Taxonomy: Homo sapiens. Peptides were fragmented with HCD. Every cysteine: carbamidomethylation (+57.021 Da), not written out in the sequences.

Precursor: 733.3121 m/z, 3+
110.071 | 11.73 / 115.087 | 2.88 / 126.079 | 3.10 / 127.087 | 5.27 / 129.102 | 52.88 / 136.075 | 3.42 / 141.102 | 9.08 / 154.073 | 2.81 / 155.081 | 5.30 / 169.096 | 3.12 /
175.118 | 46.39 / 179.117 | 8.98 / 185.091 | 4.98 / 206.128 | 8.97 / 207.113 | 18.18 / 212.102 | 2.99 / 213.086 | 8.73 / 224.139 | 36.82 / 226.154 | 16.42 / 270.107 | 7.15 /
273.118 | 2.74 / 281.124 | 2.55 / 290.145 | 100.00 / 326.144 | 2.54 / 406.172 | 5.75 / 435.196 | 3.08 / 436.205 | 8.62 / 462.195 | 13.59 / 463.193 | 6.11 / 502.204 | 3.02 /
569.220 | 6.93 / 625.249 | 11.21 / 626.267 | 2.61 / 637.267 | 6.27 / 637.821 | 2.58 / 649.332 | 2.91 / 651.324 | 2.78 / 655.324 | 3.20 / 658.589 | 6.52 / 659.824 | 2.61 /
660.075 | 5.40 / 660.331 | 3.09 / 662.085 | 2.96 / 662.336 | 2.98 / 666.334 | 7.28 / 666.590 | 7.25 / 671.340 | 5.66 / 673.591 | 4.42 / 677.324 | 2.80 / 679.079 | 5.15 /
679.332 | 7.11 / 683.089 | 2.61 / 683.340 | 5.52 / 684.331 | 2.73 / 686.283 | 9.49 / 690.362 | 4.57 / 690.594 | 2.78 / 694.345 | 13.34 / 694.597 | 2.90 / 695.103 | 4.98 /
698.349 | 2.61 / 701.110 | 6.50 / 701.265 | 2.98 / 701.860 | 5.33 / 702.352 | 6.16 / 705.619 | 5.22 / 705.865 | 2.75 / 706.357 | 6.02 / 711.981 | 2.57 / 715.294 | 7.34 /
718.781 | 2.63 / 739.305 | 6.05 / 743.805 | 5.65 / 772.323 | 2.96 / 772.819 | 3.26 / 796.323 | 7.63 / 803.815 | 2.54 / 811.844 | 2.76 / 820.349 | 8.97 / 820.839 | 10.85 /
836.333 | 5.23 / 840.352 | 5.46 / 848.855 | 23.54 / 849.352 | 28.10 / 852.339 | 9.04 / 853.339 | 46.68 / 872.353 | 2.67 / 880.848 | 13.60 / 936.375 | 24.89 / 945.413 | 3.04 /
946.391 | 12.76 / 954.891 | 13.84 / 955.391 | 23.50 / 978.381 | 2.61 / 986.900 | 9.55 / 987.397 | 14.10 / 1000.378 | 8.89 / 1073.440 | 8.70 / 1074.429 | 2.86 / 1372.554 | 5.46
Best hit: PKPDGPGGGPGGSHM[Oxidation]GGNYGDDR, 0.99
PTMs: oxidation on M15; Formula: C89H132N30O34S; Mass error: -4.5 ppm; Matched intensity: 55%; Bonds covered: 15 of 22; Species: Homo sapiens; Observed mass: 2196.914 Da; Residues whose order the peaks leave open: P1-K2, P3-D4, G9-S13, G20-D21
Peak identities:
ion	m/z
y(1)	175.118
y(2)	290.145
y(4)	462.195
y(5)	625.249
y(6)	739.305
y(7)	796.323
y(8)	853.339
y(9)	1000.378
y(10)²⁺	569.220
y(17)²⁺	803.815
y(18)²⁺	852.339
y(19)²⁺	880.848
y(21)²⁺	986.900
b(2)	226.154
b(7)	649.332
b(8)	706.357
b(21)²⁺	954.891
y(2)-NH3	273.118
y(8)-NH3	836.333
y(9)-CH4SO	936.375
y(10)-CH4SO	1073.440
y(18)-CH4SO²⁺	820.349
y(19)-CH4SO²⁺	848.855
y(19)-NH3²⁺	872.353
y(21)-NH3²⁺	978.381
b(21)-NH3²⁺	946.391
p-CH4SO³⁺	711.981
int. GPG	212.102
int. PDG	270.107
imm. H	110.071
imm. Y	136.075
y(19)-CH4SO²⁺ isotope	849.352
b(21)²⁺ isotope	955.391
y(21)²⁺ isotope	987.397